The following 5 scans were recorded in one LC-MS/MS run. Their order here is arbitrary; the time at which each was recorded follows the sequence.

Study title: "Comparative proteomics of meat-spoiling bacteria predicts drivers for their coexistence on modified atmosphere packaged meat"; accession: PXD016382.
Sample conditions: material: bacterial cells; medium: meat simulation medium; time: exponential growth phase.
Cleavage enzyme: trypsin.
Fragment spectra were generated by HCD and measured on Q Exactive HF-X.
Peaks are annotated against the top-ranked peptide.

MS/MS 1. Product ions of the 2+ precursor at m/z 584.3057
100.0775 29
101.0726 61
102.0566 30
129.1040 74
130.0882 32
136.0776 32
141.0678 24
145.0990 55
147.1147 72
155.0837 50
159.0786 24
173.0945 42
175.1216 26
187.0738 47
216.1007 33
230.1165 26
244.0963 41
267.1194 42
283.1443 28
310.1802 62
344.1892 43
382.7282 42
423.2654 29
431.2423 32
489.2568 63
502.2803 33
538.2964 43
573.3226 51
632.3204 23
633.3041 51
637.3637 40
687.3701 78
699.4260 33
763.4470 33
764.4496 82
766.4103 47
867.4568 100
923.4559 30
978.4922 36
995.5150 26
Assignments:
| m/z | ion |
|---|---|
| 867.4568 | y7 |
| 129.1040 | y1-18 |
| 147.1147 | y1 |
| 489.2568 | y8-18^2 |
| 310.1802 | y2 |
| 101.0726 | immonium Q |
| 145.0990 | a2 |
| 155.0837 | b2-18 |
| 766.4103 | y6 |
| 538.2964 | y4 |
| 173.0945 | b2 |
| 637.3637 | y5 |
| 978.4922 | y8-17 |
| 130.0882 | y1-17 |
| 136.0776 | immonium Y |
| 102.0566 | immonium E |
| 423.2654 | y3 |
| 283.1443 | b3-18 |
| 995.5150 | y8 |
| 230.1165 | TQ internal |
Peptide matches:
1) ATQTEVDIYK (confidence 0.99)
Retention time: 36.0 min

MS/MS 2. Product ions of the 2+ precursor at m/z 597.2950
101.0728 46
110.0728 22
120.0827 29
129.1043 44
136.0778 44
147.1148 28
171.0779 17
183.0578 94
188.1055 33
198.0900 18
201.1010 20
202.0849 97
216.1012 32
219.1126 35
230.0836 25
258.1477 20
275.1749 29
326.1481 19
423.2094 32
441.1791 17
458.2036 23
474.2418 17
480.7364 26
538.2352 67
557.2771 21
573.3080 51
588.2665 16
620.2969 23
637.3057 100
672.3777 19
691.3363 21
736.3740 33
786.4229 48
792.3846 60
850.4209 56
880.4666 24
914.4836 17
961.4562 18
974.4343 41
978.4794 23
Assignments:
| m/z | ion |
|---|---|
| 637.3057 | y5 |
| 538.2352 | y4 |
| 850.4209 | y7 |
| 573.3080 | y5-64 |
| 786.4229 | y7-64 |
| 101.0728 | immonium Q |
| 188.1055 | a2 |
| 736.3740 | y6 |
| 216.1012 | b2 |
| 423.2094 | y3 |
| 480.7364 | y8-18^2 |
| 978.4794 | y8 |
| 458.2036 | b4 |
| 557.2771 | b5 |
| 326.1481 | b3-18 |
| 672.3777 | y6-64 |
| 961.4562 | y8-17 |
| 198.0900 | b2-18 |
| 441.1791 | b4-17 |
| 914.4836 | y8-64 |
Peptide matches:
1) NTQNVVDTM[+15.9949]R (confidence 0.90)
Retention time: 26.4 min

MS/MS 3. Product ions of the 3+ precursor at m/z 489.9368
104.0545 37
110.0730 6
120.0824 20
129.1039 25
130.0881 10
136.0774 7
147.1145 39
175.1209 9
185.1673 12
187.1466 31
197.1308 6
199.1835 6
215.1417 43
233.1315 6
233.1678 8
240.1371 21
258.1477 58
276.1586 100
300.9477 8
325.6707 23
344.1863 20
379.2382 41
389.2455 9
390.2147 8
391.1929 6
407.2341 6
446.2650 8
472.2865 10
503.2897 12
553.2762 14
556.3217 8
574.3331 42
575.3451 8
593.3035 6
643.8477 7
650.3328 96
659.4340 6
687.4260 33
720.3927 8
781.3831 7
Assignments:
| m/z | ion |
|---|---|
| 650.3328 | y5 |
| 574.3331 | b5 |
| 104.0545 | immonium M |
| 687.4260 | b6 |
| 325.6707 | y5^2 |
| 240.1371 | b2-17 |
| 120.0824 | immonium F |
| 553.2762 | y4 |
| 175.1209 | y1 |
| 390.2147 | y3 |
| 781.3831 | y6 |
| 136.0774 | immonium Y |
| 659.4340 | a6 |
| 391.1929 | y6^2 |
Peptide matches:
1) KQGLFIMPYQSR (confidence 0.99)
Retention time: 46.9 min

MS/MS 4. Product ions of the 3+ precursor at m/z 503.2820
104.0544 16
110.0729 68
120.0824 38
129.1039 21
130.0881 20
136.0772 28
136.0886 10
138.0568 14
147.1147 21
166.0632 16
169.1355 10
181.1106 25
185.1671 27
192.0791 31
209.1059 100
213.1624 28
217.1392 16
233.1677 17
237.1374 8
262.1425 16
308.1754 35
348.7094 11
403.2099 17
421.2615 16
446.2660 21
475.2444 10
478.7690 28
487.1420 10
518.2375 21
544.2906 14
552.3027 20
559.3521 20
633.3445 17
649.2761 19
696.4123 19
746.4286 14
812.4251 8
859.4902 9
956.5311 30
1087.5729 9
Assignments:
| m/z | ion |
|---|---|
| 209.1059 | b2 |
| 110.0729 | immonium H |
| 308.1754 | b3 |
| 956.5311 | y8 |
| 213.1624 | VI internal |
| 136.0772 | immonium Y |
| 478.7690 | y8^2 |
| 185.1671 | VI-28 internal |
| 181.1106 | a2 |
| 446.2660 | y4 |
| 147.1147 | y1 |
| 129.1039 | y1-18 |
| 130.0881 | y1-17 |
| 559.3521 | y5 |
| 552.3027 | b5 |
| 696.4123 | y6 |
| 104.0544 | immonium M |
| 421.2615 | b4 |
| 262.1425 | y2 |
| 544.2906 | y9^2 |
| 348.7094 | y6^2 |
| 475.2444 | b8^2 |
| 1087.5729 | y9 |
| 812.4251 | b7 |
| 237.1374 | HV internal |
Peptide matches:
1) AHVIMPYHIALDK (confidence 0.99)
Likely also present: IPDHVAIIMDGNGR (3+), giving y4 403.2099, y5 518.2375, b6 633.3445, y6 649.2761, b7 746.4286
Retention time: 44.0 min

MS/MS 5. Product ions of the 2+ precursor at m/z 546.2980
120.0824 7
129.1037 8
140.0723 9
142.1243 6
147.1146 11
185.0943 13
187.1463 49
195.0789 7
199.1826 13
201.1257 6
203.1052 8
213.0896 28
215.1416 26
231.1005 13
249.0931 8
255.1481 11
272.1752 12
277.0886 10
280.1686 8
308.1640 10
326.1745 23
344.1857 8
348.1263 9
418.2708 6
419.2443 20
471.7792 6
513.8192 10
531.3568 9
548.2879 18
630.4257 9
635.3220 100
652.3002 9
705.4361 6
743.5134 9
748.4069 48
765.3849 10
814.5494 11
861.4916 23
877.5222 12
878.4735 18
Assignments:
| m/z | ion |
|---|---|
| 635.3220 | y5 |
| 187.1463 | TL-28 internal |
| 748.4069 | y6 |
| 213.0896 | b2-18 |
| 215.1416 | TL internal |
| 326.1745 | b3-18 |
| 861.4916 | y7 |
| 419.2443 | y3 |
| 548.2879 | y4 |
| 231.1005 | b2 |
| 272.1752 | y2 |
| 255.1481 | y2-17 |
| 203.1052 | a2 |
| 344.1857 | b3 |
| 120.0824 | immonium F |
| 201.1257 | LS internal |
Peptide matches:
1) ETLLSEFPR (confidence 0.99)
Likely also present: M[+15.9949]EALVLTGIK (2+), giving y1 147.1146, b2 277.0886, b3 348.1263, y4 418.2708, y5 531.3568, y6 630.4257, y7 743.5134, y8 814.5494
Retention time: 51.3 min